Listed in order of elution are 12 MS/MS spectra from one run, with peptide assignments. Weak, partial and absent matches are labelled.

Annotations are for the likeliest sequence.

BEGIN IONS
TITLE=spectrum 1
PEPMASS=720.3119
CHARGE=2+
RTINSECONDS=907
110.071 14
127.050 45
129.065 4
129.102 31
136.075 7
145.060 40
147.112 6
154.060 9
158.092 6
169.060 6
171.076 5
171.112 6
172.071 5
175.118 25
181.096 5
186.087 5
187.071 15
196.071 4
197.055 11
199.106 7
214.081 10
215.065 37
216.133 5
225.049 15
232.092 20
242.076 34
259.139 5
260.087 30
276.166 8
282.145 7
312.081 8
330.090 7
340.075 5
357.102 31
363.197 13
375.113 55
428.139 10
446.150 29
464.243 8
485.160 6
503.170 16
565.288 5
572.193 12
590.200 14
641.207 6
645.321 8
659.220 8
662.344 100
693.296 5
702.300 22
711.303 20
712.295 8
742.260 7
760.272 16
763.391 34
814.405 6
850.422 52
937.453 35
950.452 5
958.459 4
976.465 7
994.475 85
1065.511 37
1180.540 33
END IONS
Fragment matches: 129.065: AG internal, 145.060: a1, 158.092: y1-NH3, 171.112: TP-CO internal, 175.118: y1, 181.096: TP-H2O internal, 187.071: DA internal, 199.106: TP internal, 232.092: a2, 242.076: b2-H2O, 259.139: y2-NH3, 260.087: b2, 276.166: y2, 357.102: b3-H2O, 363.197: y3, 375.113: b3, 428.139: b4-H2O, 446.150: b4, 464.243: y4, 485.160: b5-H2O, 503.170: b5, 565.288: y5, 572.193: b6-H2O, 590.200: b6, 645.321: y6-NH3, 659.220: b7-H2O, 662.344: y6, 711.303: p-H2O²⁺, 760.272: b8-H2O, 763.391: y7, 850.422: y8, 937.453: y9, 976.465: y10-H2O, 994.475: y10, 1065.511: y11, 1180.540: y12
Putative peptide: (+57.02)-DSDAGSSTPTTSTR
Estimated confidence: 60%
Other contenders: D(+57.02)SDAGSSTPTTSTR, 10%
These differ only in where the modification sits.

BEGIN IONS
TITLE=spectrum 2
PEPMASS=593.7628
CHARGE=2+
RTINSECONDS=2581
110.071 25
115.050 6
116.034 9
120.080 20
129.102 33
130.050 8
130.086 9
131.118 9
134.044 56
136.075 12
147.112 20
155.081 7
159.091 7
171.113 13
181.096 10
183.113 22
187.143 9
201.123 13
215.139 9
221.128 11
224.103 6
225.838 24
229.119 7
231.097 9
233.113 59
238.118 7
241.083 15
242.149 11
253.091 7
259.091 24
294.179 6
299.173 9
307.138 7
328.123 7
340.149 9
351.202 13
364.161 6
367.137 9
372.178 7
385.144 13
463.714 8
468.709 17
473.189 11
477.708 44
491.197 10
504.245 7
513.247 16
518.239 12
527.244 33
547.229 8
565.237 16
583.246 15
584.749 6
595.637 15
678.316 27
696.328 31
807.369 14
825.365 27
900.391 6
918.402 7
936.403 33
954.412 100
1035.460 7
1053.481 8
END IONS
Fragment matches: 115.050: b2, 116.034: y1-H2O, 134.044: y1, 155.081: GP internal, 187.143: TI-CO internal, 201.123: EV-CO internal, 215.139: TI internal, 229.119: EV internal, 231.097: EE-CO internal, 233.113: y2, 241.083: EE-H2O internal, 259.091: EE internal, 328.123: b5, 367.137: b6-H2O, 372.178: IEE internal, 385.144: b6, 473.189: y4-H2O, 491.197: y4, 565.237: b8-H2O, 583.246: b8, 678.316: b9-H2O, 696.328: b9, 825.365: b10, 936.403: b11-H2O, 954.412: b11, 1053.481: b12
Putative peptide: GGS(-18.01)GSGPTIEEVD
Estimated confidence: 40%
Other contenders: GGSGS(-18.01)GPTIEEVD, 40%
These differ only in where the modification sits.

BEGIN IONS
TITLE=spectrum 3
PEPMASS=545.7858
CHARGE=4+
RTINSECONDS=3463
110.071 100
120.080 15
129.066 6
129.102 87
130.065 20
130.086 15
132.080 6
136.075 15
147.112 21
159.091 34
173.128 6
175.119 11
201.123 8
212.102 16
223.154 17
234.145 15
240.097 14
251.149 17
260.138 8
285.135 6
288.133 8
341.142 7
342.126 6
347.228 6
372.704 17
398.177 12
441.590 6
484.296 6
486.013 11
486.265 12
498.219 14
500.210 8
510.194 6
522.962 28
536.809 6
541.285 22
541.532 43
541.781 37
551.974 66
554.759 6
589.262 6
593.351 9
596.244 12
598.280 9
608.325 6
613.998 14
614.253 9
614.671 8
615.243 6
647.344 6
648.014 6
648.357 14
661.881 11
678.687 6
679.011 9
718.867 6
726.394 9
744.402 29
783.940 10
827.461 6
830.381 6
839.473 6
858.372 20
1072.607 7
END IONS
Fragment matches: 110.071: immonium H, 120.080: immonium F, 129.102: y1-H2O, 130.086: y1-NH3, 136.075: immonium Y, 147.112: y1, 159.091: immonium W, 173.128: IS-CO internal, 201.123: IS internal, 223.154: HI-CO internal, 234.145: y2, 240.097: b2-H2O, 251.149: HI internal, 285.135: FH internal, 341.142: b3, 347.228: y3, 372.704: y6²⁺, 441.590: y11³⁺, 498.219: b8²⁺, 510.194: b4-NH3, 522.962: y13³⁺, 536.809: y9²⁺, 541.285: p-H2O⁴⁺, 541.532: p-NH3⁴⁺, 541.781: p-NH3⁴⁺ 13C, 551.974: y14³⁺, 554.759: b9²⁺, 593.351: y10²⁺, 596.244: b5-H2O, 598.280: b10²⁺, 613.998: y15³⁺, 614.253: b5, 647.344: y5, 661.881: y11²⁺, 678.687: b17³⁺, 718.867: b12²⁺, 726.394: y6-H2O, 744.402: y6, 783.940: y13²⁺, 827.461: y14²⁺, 830.381: a7, 858.372: b7, 1072.607: y9
Putative peptide: QET(-18.01)WSPFHISLKPYHISK
Estimated confidence: 50%
Other contenders: QE(-18.01)TWSPFHISLKPYHISK, 25%; QETWS(-18.01)PFHISLKPYHISK, 5%
These differ only in where the modification sits.
Taxon: Homo sapiens

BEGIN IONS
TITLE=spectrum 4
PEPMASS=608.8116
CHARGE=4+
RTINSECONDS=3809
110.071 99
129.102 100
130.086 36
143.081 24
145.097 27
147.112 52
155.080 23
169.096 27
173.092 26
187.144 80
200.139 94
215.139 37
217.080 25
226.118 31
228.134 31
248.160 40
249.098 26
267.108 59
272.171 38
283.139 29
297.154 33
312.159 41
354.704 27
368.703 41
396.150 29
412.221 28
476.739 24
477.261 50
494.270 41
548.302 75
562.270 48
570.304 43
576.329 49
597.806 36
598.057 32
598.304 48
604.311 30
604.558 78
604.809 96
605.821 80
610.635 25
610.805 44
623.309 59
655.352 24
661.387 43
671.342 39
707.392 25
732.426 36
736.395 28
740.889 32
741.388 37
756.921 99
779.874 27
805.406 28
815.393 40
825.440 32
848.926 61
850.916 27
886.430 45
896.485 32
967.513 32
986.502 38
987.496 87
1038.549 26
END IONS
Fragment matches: no assignments
Putative peptide: unidentified

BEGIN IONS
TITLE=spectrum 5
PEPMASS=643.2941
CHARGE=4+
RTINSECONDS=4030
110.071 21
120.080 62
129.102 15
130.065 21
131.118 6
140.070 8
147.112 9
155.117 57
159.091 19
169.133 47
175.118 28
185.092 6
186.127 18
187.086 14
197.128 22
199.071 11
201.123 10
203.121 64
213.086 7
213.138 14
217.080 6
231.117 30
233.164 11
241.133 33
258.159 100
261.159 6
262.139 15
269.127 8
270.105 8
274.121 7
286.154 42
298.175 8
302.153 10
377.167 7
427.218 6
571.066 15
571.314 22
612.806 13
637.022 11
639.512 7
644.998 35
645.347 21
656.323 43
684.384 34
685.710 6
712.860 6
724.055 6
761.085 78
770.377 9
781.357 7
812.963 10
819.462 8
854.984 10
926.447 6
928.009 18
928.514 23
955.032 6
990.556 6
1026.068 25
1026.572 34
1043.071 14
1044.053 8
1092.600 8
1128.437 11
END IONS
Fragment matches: 110.071: immonium H, 120.080: immonium F, 175.118: y1, 213.086: b2-H2O, 612.806: y10²⁺, 656.323: y11²⁺, 712.860: y12²⁺, 770.377: y13²⁺, 926.447: y7, 1128.437: b9-H2O
Putative peptide: ETFC(+57.02)HLDQDISGLQD(-18.01)HEFQIR
Estimated confidence: 25%
Other contenders: ETFC(+57.02)HLDQDISGLQDHE(-18.01)FQIR, 10%
These differ only in where the modification sits.

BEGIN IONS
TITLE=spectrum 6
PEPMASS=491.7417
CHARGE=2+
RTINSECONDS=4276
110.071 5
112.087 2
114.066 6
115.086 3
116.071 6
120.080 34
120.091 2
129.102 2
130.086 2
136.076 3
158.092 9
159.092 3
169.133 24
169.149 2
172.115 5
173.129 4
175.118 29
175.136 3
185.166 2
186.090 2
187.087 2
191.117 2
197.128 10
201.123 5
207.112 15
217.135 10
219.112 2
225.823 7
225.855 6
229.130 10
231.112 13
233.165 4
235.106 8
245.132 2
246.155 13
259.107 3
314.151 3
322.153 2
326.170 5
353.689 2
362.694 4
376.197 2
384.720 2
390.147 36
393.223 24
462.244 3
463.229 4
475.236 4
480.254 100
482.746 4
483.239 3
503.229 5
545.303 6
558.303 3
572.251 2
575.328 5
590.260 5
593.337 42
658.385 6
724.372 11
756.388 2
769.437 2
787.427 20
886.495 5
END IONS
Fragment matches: 112.087: immonium R-NH3, 120.080: immonium F, 158.092: y1-NH3, 173.129: LS-CO internal, 175.118: y1, 191.117: FA-CO internal, 201.123: LS internal, 207.112: SF-CO internal, 217.135: ML-CO internal, 219.112: FA internal, 229.130: y2-NH3, 231.112: a2, 235.106: SF internal, 245.132: ML internal, 246.155: y2, 259.107: b2, 353.689: y6-H2O²⁺, 362.694: y6²⁺, 376.197: y3-NH3, 390.147: b3, 393.223: y3, 462.244: y4-H2O, 463.229: y4-NH3, 475.236: a4, 480.254: y4, 503.229: b4, 572.251: b5-H2O, 575.328: y5-H2O, 590.260: b5, 593.337: y5, 724.372: y6
Putative peptide: (-18.01)-EFMLSFAR
Estimated confidence: 75%

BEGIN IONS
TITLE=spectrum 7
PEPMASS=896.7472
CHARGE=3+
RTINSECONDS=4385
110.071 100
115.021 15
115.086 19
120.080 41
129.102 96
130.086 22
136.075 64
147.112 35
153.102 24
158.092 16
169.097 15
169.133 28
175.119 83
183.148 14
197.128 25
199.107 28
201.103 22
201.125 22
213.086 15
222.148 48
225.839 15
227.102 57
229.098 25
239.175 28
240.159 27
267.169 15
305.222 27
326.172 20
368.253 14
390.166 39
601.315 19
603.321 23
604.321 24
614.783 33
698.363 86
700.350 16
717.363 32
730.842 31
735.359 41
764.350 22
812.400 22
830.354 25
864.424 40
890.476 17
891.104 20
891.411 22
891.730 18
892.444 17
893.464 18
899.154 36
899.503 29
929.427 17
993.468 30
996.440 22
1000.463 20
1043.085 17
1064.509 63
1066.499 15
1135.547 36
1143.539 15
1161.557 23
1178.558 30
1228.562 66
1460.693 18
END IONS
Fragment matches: 110.071: immonium H, 158.092: y1-NH3, 175.119: y1, 183.148: a2, 601.315: y5, 604.321: b5, 614.783: y11²⁺, 698.363: y6, 717.363: b6-H2O, 730.842: b13²⁺, 735.359: b6, 764.350: y14²⁺, 812.400: y7, 1000.463: y9, 1143.539: b10-H2O, 1161.557: b10, 1228.562: y11, 1460.693: b13
Putative peptide: PIQHQMPPMTPMAPMGMNPPPMTR
Estimated confidence: 90%
Taxon: Homo sapiens

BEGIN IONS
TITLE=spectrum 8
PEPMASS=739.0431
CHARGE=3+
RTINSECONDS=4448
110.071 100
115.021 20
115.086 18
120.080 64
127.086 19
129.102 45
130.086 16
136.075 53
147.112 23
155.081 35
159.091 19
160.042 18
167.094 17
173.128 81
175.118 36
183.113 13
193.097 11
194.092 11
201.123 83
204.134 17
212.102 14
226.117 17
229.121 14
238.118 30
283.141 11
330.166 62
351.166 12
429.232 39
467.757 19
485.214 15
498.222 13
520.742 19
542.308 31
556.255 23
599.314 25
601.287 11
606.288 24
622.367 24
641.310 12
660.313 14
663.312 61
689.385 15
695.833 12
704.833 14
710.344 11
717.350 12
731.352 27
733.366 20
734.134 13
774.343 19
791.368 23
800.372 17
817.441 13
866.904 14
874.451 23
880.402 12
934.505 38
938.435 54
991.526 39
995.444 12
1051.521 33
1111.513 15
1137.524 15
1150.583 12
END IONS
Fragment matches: 175.118: y1, 467.757: y10²⁺, 498.222: b7, 622.367: y6, 733.366: p-NH3³⁺, 934.505: y10, 991.526: y11, 1111.513: b16
Putative peptide: PSGGAGASGGAGAAAALGPGGTPGPPVR
Estimated confidence: 60%

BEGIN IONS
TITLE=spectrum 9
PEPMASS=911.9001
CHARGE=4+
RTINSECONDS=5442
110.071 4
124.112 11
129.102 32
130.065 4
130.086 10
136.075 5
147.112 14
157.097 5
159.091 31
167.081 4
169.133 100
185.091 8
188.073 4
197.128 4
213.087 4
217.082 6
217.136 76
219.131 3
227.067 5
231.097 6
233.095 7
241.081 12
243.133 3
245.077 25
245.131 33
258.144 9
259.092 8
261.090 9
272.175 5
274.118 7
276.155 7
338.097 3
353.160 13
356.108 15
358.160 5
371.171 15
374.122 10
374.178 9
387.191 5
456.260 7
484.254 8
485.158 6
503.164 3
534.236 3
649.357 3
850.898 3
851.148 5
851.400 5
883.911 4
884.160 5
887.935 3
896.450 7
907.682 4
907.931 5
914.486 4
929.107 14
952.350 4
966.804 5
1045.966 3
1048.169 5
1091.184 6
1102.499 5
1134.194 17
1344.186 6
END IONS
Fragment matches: 129.102: y1-H2O, 130.086: y1-NH3, 147.112: y1, 159.091: immonium W, 217.136: a2, 245.131: b2, 258.144: y2-H2O, 276.155: y2, 353.160: PSW-H2O internal, 356.108: EED-H2O internal, 358.160: DEL internal, 371.171: PSW internal, 374.122: EED internal, 374.178: b3, 387.191: y3-H2O, 484.254: LPSW internal, 503.164: EEDE internal, 534.236: y4, 907.931: b15²⁺, 952.350: y7, 1045.966: y17-H3PO4²⁺, 1102.499: y18-H3PO4²⁺
Putative peptide: LMEEDELPSWIIKDDAEVERLT(+79.97)C(+57.02)EEEEEK
Estimated confidence: 75%
Other contenders: LMEEDELPS(+79.97)WIIKDDAEVERLTC(+57.02)EEEEEK, 5%
These differ only in where the modification sits.

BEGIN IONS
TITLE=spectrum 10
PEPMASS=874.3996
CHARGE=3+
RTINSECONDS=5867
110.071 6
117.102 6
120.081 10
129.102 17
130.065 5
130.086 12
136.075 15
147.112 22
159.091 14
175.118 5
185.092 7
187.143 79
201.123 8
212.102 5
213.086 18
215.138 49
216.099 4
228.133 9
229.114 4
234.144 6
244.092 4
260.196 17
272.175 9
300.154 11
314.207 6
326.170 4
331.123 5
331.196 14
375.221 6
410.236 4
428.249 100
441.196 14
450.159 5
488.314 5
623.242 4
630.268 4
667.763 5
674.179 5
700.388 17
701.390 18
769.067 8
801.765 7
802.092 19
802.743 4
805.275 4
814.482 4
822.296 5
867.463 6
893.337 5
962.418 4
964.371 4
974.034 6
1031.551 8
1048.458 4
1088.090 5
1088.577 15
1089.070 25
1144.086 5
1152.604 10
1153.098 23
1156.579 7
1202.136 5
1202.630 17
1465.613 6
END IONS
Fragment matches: 129.102: y1-H2O, 130.086: y1-NH3, 147.112: y1, 234.144: y2, 300.154: LEG internal, 331.123: SQD internal, 331.196: y3, 410.236: y4-H2O, 428.249: y4, 805.275: b8-NH3, 822.296: b8, 893.337: b9, 964.371: b10, 1156.579: y11, 1465.613: b15
Putative peptide: QPSGDS(+79.97)GLAAETSAISQDLEGVPPSK
Estimated confidence: 55%
Other contenders: QPS(+79.97)GDSGLAAETSAISQDLEGVPPSK, 30%
These differ only in where the modification sits.
Taxon: Homo sapiens

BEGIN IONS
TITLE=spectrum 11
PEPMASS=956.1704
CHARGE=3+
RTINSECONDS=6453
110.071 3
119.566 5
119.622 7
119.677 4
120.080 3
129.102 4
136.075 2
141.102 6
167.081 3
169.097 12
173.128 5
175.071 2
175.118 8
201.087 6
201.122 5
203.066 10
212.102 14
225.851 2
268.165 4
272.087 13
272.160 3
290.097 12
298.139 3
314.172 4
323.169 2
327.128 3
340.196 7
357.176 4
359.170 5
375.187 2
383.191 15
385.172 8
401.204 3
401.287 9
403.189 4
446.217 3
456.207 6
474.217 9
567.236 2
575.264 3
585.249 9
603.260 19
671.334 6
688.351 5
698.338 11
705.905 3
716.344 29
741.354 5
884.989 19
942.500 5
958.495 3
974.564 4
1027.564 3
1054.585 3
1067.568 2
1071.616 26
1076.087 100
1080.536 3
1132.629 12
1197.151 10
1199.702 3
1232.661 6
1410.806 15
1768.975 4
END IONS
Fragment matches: 120.080: immonium F, 141.102: PA-CO internal, 169.097: PA internal, 173.128: SL-CO internal, 175.071: a2, 175.118: y1, 201.087: AE internal, 201.122: SL internal, 203.066: b2, 212.102: PN internal, 268.165: PAV internal, 272.087: b3-H2O, 272.160: SLA internal, 290.097: b3, 314.172: LAE internal, 327.128: DPN internal, 340.196: PNK internal, 359.170: PNF internal, 383.191: PAVD internal, 385.172: b4-H2O, 401.204: SLAE internal, 401.287: y3, 456.207: b5-H2O, 474.217: b5, 575.264: a6, 585.249: b6-H2O, 603.260: b6, 671.334: PPLTFD internal, 688.351: a7, 698.338: b7-H2O, 705.905: y12²⁺, 716.344: b7, 884.989: y15²⁺, 942.500: y16²⁺, 974.564: y8, 1027.564: y18²⁺, 1054.585: y9-NH3, 1067.568: y19-NH3²⁺, 1071.616: y9, 1076.087: y19²⁺, 1132.629: y20²⁺, 1197.151: y21²⁺, 1199.702: y10, 1232.661: y22²⁺, 1410.806: y12, 1768.975: y15
Putative peptide: SDSLAEIPAVDPNFPNKPPLTFDIIR
Estimated confidence: 99%
Taxon: Homo sapiens

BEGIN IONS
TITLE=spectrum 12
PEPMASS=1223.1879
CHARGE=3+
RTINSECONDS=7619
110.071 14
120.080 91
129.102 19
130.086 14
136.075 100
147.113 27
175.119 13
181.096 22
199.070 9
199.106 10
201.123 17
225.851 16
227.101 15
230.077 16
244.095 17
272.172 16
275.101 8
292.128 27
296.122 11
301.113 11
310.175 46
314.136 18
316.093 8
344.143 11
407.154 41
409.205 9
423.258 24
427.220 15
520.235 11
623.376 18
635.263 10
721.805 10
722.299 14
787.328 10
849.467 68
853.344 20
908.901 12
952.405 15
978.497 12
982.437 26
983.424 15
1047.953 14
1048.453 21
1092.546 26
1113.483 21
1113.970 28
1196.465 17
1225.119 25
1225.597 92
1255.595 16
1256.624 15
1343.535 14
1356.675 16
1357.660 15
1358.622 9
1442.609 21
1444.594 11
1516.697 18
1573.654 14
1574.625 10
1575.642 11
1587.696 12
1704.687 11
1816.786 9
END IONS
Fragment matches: 120.080: immonium F, 129.102: y1-H2O, 130.086: y1-NH3, 136.075: immonium Y, 147.113: y1, 199.106: EP-CO internal, 201.123: SL internal, 227.101: EP internal, 230.077: NN(+0.98) internal, 275.101: b2-NH3, 292.128: b2, 296.122: PES-H2O internal, 301.113: NN(+0.98)A internal, 310.175: y2, 314.136: PES internal, 344.143: DID internal, 407.154: b3, 423.258: y3, 427.220: PESL internal, 520.235: b4, 623.376: y5, 635.263: b5, 722.299: b6, 849.467: y7, 853.344: b7, 908.901: y15²⁺, 952.405: b8, 978.497: y8, 982.437: y16²⁺, 1047.953: y17²⁺, 1048.453: y17²⁺ 13C, 1092.546: y9, 1113.483: y18²⁺, 1196.465: b10, 1343.535: b11, 1356.675: y11, 1442.609: b12, 1516.697: y12, 1573.654: b13, 1704.687: b14, 1816.786: y15
Putative peptide: YQDIDSMVEDFVMMFNN(+0.98)AC(+57.02)TYNEPESLIYK
Estimated confidence: 50%
Other contenders: YQDIDSMVEDFVMMFN(+0.98)NAC(+57.02)TYNEPESLIYK, 45%
These differ only in where the modification sits.
Taxon: Homo sapiens

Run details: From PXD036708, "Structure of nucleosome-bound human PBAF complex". The analysed material came from Homo sapiens. Experimental condition: strain: Expi293F; material: purified recombinant PBAF complex bound to acetylated nucleosome; treatment: DSS cross-linking with ADP-BeF3. Proteins were proteolysed with trypsin. Tandem mass spectra were obtained on Q Exactive by means of HCD fragmentation.